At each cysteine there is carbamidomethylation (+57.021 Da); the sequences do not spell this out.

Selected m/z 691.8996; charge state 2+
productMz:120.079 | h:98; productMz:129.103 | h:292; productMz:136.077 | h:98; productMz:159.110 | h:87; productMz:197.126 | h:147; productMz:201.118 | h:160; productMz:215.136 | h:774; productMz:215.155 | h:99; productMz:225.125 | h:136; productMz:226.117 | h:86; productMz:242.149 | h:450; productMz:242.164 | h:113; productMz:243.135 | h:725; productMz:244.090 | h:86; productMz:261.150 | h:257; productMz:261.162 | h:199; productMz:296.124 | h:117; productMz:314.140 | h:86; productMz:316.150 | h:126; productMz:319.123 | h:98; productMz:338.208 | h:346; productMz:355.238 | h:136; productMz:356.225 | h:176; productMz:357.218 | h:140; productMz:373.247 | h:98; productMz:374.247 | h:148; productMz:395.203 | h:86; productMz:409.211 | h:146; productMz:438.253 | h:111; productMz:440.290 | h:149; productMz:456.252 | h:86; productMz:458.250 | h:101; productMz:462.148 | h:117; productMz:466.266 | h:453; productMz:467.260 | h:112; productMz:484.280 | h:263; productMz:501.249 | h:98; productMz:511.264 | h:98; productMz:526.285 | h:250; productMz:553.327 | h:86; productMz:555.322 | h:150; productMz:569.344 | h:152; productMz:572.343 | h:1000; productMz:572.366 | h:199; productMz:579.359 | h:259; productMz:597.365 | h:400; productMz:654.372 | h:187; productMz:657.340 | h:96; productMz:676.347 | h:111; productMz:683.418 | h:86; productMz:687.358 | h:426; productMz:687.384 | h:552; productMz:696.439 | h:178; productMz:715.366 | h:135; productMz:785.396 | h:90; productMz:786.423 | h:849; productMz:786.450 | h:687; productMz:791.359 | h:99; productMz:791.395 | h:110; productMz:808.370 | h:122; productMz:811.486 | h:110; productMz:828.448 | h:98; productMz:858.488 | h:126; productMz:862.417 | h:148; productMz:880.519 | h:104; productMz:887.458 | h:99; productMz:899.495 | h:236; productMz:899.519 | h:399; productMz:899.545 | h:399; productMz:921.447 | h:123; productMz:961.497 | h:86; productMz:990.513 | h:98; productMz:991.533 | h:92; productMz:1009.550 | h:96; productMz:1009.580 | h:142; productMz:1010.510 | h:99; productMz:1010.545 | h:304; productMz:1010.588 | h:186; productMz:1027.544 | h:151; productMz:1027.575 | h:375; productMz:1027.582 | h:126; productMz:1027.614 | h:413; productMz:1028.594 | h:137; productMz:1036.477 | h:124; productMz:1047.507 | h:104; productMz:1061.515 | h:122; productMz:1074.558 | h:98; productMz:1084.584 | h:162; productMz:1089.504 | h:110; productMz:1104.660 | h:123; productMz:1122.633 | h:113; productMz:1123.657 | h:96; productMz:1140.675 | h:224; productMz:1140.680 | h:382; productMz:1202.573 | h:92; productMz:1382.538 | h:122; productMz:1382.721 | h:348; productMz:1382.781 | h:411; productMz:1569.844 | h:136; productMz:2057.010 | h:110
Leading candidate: EIIQIVDPTLKN
Probability correct: 0.99
Other possibilities: none
Mods: none | Elemental formula: C62H107N15O20 | Calculated monoisotopic mass: 1381.7817 Da | Precursor error: +2.1 ppm | Bonds covered: 8 of 11 | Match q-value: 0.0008 | Observed mass: 1381.785 Da | Residues whose order the peaks leave open: E1-I2, P8-T9, K11-N12
Ions assigned: 572.343 [y5] | 687.358 [y6] | 786.423 [y7] | 899.519 [y8] | 1027.575 [y9] | 1140.675 [y10] | 243.135 [b2] | 484.280 [b4] | 597.365 [b5] | 696.439 [b6] | 1009.550 [b9] | 1122.633 [b10] | 357.218 [y3-NH3] | 555.322 [y5-NH3] | 1009.580 [y9-H2O] | 1010.545 [y9-NH3] | 1123.657 [y10-NH3] | 225.125 [b2-H2O] | 338.208 [b3-H2O] | 466.266 [b4-H2O] | 579.359 [b5-H2O] | 991.533 [b9-H2O] | 215.136 [a2] | 440.290 [PTLK internal]

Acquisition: Organism of origin: Strongyloides stercoralis. The study characterises the proteome of Strongyloides stercoralis infective third-stage larvae (iL3) cultured from the stool of an infected person. Identified proteins were annotated by GO and InterPro terms and screened for low homology and predicted B-cell epitopes to propose serodiagnostic candidates. There is no comparison between conditions. Sample conditions: material: infective third-stage larvae (iL3); time: 3 days agar plate culture; extract: RapiGest SF in TEAB lysate, tryptic digest. Protease for the digest: trypsin. Measured on TripleTOF 5600.